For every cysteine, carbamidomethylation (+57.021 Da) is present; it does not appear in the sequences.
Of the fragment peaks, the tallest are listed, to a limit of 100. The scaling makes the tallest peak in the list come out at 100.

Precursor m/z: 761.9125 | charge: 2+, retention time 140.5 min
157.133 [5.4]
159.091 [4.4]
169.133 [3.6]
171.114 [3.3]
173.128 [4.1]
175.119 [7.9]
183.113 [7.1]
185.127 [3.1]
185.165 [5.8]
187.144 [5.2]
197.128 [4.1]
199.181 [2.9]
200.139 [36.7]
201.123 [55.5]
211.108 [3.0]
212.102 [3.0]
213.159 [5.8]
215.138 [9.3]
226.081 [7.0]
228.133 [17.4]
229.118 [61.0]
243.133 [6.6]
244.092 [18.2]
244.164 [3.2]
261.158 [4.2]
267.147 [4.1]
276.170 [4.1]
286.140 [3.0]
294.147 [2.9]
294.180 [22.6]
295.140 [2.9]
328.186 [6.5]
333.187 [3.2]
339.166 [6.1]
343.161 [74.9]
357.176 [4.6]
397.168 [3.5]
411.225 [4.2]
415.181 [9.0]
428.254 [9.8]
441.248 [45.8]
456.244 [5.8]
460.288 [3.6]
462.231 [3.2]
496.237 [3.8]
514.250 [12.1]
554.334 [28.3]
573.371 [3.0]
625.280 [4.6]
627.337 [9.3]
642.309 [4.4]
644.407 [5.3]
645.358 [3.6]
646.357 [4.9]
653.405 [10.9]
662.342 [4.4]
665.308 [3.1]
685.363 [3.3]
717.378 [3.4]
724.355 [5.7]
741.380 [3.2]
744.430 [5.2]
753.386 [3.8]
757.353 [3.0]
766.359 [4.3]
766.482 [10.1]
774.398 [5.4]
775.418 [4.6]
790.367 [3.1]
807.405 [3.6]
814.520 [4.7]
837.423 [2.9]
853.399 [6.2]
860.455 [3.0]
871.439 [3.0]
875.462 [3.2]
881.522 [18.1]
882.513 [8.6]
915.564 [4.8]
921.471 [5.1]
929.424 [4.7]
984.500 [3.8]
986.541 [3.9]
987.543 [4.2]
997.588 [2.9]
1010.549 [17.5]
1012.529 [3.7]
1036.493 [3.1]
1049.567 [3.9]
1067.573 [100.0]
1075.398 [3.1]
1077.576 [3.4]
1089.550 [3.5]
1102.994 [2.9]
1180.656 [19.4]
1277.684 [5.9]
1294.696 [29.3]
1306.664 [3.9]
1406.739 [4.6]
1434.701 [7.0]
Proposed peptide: VENLGEDLVIFFK
Assignment confidence: confident
Elemental formula: C72H111N15O21
Theoretical neutral mass: 1521.8079 Da
Mass error: +1.7 ppm
Bonds covered: 10 of 12
Taxon: Aquifex aeolicus
Precursor neutral mass: 1521.810 Da
Order not fixed by the main ion series: V1-E2, F12-K13
Identified fragments: int(LG) = 171.114 | int(LV-CO) = 185.165 | int(NL-CO) = 200.139 | a2 = 201.123 | b2-H2O = 211.108 | int(LV) = 213.159 | int(EN-H2O) = 226.081 | int(NL) = 228.133 | b2 = 229.118 | int(EN) = 244.092 | int(IF) = 261.158 | y2-H2O = 276.170 | y2 = 294.180 | int(DLV) = 328.186 | int(ENL-H2O) = 339.166 | b3 = 343.161 | int(ENL) = 357.176 | int(LGED) = 415.181 | y3 = 441.248 | b4 = 456.244 | b5-NH3 = 496.237 | y4 = 554.334 | b6-NH3 = 625.280 | b6 = 642.309 | y5 = 653.405 | p-NH3^2 = 753.386 | y6 = 766.482 | b8-NH3 = 853.399 | y7 = 881.522 | y8 = 1010.549 | y9-H2O = 1049.567 | y9 = 1067.573 | y10 = 1180.656 | y11-NH3 = 1277.684 | y11 = 1294.696
Apparently also in the isolation window: GKEIIVMGAEDDLTGLAIALTR (3+, m/z 762.75): y1 = 175.119 | y4 = 460.288 | y5 = 573.371 | y6 = 644.407 | y9 = 915.564

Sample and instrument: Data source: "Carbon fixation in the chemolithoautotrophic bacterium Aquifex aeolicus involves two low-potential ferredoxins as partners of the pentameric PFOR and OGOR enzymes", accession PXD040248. The sample originates from Aquifex aeolicus. Digestion: trypsin. How were the spectra acquired? On Q Exactive, using HCD.